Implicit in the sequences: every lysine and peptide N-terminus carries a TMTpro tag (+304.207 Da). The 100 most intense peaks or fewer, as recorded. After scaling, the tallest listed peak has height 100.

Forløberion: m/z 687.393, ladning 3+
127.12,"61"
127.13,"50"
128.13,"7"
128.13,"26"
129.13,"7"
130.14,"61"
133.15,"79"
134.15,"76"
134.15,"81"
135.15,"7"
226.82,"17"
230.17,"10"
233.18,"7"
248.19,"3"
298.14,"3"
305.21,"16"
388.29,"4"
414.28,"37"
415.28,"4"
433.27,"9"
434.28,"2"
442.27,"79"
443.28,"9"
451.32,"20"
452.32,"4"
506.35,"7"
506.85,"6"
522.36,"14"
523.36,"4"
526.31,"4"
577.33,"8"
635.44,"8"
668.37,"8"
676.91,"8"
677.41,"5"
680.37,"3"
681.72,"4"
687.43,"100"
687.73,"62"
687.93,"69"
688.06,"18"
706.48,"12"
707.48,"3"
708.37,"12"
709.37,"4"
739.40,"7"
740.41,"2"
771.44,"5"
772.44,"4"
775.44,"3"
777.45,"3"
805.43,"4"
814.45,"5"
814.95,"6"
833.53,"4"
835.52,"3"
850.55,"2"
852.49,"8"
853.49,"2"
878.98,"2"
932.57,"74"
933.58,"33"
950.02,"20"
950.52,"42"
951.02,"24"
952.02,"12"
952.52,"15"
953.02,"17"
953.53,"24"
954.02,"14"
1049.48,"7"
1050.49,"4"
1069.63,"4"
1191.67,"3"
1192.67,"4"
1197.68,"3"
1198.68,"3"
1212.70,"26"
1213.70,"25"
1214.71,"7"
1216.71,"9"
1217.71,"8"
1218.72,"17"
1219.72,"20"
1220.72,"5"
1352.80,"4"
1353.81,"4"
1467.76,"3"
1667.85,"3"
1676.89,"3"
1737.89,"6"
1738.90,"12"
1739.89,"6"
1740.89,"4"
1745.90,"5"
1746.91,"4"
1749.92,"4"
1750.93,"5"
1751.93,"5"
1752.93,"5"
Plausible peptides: {"QGSMPEDQKK": "probable, 90%"}
Formula: C70[13C]21H153N17[15N]6O27S
Intensity explained: 37%
Cleavages seen: 5 of 9
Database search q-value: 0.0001
Measured neutral mass: 2059.157 Da
Order taken from the database: G2-S3, P5-D7, Q8-K9
Marked peaks:
mz,ion
134.15,reporter
133.15,reporter
134.15,reporter
127.12,reporter
130.14,reporter
127.13,reporter
128.13,reporter
451.32,y1
305.21,tag ion
708.37,b4
433.27,b1
577.33,b3
676.91,y6 2+
135.15,reporter
129.13,reporter
506.35,y3 2+
1049.48,b7
128.13,reporter
814.95,y9 2+ 13C
506.85,y3 2+ 13C
677.41,y6 2+ 13C
814.45,y9 2+
1352.80,y6
709.37,b4 13C
1353.81,y6 13C
1050.49,b7 13C
681.72,parent-NH3 3+
452.32,y1 13C
680.37,a4
434.28,b1 13C

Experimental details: Proteins were digested with trypsin. Data acquired on Orbitrap Fusion Lumos.